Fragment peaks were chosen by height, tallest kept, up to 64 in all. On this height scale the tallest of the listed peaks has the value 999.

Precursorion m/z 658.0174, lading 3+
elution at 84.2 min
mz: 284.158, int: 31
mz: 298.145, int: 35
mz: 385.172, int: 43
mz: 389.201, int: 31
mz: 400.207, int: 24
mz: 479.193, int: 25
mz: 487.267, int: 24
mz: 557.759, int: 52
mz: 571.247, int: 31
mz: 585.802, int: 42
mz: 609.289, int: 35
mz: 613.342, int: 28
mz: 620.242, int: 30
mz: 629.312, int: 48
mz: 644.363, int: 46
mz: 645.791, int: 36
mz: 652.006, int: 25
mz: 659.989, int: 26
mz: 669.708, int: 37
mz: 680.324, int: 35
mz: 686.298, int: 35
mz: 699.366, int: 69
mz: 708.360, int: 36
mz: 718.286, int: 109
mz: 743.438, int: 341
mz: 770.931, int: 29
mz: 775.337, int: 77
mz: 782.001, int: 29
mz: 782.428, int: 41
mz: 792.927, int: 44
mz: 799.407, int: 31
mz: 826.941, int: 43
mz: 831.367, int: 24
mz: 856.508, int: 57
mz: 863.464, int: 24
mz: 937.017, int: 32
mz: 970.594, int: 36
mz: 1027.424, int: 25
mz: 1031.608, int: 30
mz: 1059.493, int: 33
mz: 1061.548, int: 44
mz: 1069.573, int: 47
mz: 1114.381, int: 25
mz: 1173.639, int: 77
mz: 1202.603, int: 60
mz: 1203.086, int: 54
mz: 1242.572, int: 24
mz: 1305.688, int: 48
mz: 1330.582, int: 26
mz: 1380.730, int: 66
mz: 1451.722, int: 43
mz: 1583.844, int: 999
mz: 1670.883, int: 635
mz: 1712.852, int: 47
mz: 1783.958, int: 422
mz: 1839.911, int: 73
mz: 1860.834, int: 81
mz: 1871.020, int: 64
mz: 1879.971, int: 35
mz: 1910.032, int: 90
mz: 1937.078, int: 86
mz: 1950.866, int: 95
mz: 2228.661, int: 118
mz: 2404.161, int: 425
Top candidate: TSLSPAEILEEKEVEVAK
ID confidence: 90%
Next best: none
Molecular formula: C86H146N20O32; Explained intensity: 45%; Bond coverage: 5 of 17; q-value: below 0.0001; From protein: BICD family-like cargo adapter 2 (BICDL2, A1A5D9); Residues: 348-365; Protein's organism: Homo sapiens
Peak labels:
mz,ion
284.158,b(3)-H2O
385.172,internal SPAE
389.201,b(4)
652.006,precursor-H2O+++
699.366,y(12)-H2O++
799.407,b(8)
826.941,y(15)-H2O++
1173.639,y(10)
1583.844,y(14)
1670.883,y(15)
1783.958,y(16)
1871.020,y(17)

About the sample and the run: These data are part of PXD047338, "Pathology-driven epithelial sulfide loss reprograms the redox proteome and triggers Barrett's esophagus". Sample source (organism): Homo sapiens. Conditions of this sample: material: esophageal biopsy. enzyme=trypsin. The peptides were measured on timsTOF Pro 2.